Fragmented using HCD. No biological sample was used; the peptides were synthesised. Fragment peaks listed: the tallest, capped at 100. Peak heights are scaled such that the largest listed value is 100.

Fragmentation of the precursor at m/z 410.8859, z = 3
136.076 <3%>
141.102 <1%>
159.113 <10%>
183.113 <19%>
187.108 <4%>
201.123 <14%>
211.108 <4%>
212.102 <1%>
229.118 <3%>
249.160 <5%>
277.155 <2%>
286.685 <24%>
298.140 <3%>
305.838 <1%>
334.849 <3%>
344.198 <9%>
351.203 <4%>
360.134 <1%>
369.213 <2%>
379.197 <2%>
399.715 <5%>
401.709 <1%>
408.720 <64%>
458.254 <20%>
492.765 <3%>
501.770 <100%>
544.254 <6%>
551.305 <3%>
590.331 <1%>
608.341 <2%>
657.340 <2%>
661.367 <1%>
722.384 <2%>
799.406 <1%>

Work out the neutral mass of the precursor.
The m/z less the proton mass (1.00728), all multiplied by 3, is 1229.636 Da.

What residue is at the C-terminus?
R = arginine.

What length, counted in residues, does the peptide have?
11 amino acid residues.

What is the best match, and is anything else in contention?
1) EVSVEDARLGR, probability 99%

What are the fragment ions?
286.69 y5^2+, 344.20 y6^2+, 408.72 y7^2+, 458.25 y8^2+, 305.84 y8^3+, 501.77 y9^2+, 334.85 y9^3+, 551.31 y10^2+, 229.12 b2, 799.41 y7-NH3, 399.72 y7-H2O^2+, 492.77 y9-H2O^2+, 211.11 b2-H2O, 298.14 b3-H2O, 201.12 a2, 159.11 internal VS-CO, 187.11 internal VS